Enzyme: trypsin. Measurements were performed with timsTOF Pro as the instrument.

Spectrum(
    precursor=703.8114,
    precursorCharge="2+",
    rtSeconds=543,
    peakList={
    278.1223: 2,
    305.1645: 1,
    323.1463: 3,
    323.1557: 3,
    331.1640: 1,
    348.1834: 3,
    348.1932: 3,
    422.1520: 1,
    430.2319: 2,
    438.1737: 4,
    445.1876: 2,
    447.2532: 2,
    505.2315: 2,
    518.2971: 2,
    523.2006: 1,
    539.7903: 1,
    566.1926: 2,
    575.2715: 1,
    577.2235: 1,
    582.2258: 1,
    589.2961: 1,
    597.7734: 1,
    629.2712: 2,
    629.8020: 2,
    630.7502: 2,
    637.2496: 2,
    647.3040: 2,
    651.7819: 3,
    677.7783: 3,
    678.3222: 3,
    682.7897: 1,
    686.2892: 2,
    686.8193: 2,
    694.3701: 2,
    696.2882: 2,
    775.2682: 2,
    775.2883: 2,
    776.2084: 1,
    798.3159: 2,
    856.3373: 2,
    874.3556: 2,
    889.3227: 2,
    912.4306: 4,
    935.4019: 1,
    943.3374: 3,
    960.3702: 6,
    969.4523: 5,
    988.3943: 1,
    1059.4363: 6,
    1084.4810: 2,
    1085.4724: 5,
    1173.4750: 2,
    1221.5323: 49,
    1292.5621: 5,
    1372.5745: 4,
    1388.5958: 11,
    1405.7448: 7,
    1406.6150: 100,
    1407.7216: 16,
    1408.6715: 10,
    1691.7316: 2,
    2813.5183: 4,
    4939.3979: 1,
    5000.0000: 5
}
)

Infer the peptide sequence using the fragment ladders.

At charge 2+, a precursor m/z of 703.8114 gives a neutral mass of 1405.608 Da.

y series read C-terminus first; origin at water plus a proton (19.018):
y 348.1834: +329.1656 = a gap (residues unknown)
y 447.2532: +99.0698 = V
y 518.2971: +71.0439 = A
y 678.3222: +160.0251 = C(+57.02)
y 912.4306: +234.1084 = tentatively A + Y, or F + S, or H + P, order unknown
y 969.4523: +57.0217 = G
y 1084.4810: +115.0287 = D
y 1221.5323: +137.0513 = H
y 1292.5621: +71.0298 = A
Difference between MH+ and the last y ion: 114.05 = N

Reading the b ions from the N-terminus, with a proton (1.007) as the start:
b 323.1463: +322.1390 = a gap (residues unknown)
b 438.1737: +115.0274 = D
b 582.2258: +144.0521 = tentatively G + S, order unknown
b 889.3227: +307.0969 = tentatively C(+57.02) + F, order unknown
b 960.3702: +71.0475 = A
b 1059.4363: +99.0661 = V
b 1173.4750: +114.0387 = N
Last b ion to whole peptide (MH+, less water): 215.13 = tentatively K + S, order unknown

Between the cleavages of b 582.2258 and y 912.4306, by the precursor mass: 87.03 = S
Between the cleavages of b 582.2258 and y 678.3222, by the precursor mass: 147.07 = F

Sequence with mass gaps: NAHDGSFC(+57.02)AVN(215.13 Da).

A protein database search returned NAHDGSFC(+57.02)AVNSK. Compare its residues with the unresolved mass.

SK weighs 215.127, for the gap of 215.13.
Calculated mass 1405.604 Da; observed 1405.608 Da.

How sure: high, 99%
Peak identities: 323.1463 b_3, 331.1640 y_3-NH3, 348.1834 y_3, 430.2319 y_4-NH3, 438.1737 b_4, 445.1876 internal C(+57.02)AVN, 447.2532 y_4, 518.2971 y_5, 582.2258 b_6, 630.7502 b_12++, 678.3222 y_6, 889.3227 b_8, 912.4306 y_8, 943.3374 b_9-NH3, 960.3702 b_9, 969.4523 y_9, 1059.4363 b_10, 1084.4810 y_10, 1173.4750 b_11, 1221.5323 y_11, 1292.5621 y_12, 1406.6150 parent